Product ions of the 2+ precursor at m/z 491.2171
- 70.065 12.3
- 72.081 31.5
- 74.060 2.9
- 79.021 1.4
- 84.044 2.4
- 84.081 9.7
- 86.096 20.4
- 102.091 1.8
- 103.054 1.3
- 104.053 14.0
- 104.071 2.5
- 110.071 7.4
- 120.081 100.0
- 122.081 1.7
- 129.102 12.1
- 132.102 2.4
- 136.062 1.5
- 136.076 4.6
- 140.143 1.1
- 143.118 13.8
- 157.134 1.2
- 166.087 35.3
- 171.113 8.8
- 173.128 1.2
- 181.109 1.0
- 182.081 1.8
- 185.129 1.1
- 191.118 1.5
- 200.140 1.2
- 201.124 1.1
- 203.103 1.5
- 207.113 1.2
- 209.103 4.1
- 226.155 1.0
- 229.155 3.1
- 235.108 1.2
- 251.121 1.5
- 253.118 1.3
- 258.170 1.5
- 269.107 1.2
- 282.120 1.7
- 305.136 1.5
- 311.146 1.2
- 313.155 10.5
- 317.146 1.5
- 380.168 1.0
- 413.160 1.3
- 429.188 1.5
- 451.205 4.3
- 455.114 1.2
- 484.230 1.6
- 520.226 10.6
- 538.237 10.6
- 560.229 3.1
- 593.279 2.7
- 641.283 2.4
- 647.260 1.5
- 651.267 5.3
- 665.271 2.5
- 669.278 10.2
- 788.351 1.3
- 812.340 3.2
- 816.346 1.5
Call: HANGASMFF (near certain, 99%)
Mass error: +2.3 ppm; Intensity explained: 55%; From protein: Cytochrome b (MT-CYB, P00156); Location: 83-91
Peak labels: 166.087: y1, 313.155: y2, 209.103: b2, 380.168: b4, 451.205: b5, 538.237: b6, 669.278: b7, 816.346: b8, 305.136: b3-H2O, 520.226: b6-H2O, 651.267: b7-H2O, 181.109: a2, 641.283: a7, 788.351: a8, 104.053: imm M, 110.071: imm H, 120.081: imm F

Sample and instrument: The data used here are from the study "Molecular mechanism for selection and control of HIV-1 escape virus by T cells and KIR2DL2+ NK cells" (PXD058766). Organisms in this study: Homo sapiens and Human immunodeficiency virus 1. Recorded for this sample: strain: CD4.221-C*12:02; material: B lymphoblastoid cells; treatment: HIV-1 NL4-3 PolV472A infection; genotype: virus Pol V472A mutant; time: 3 days post infection; extract: HLA class I peptides (W6/32 immunoprecipitation); fraction: even fraction pool. The peptides were measured without protease digestion. Instrument used: Q Exactive HF.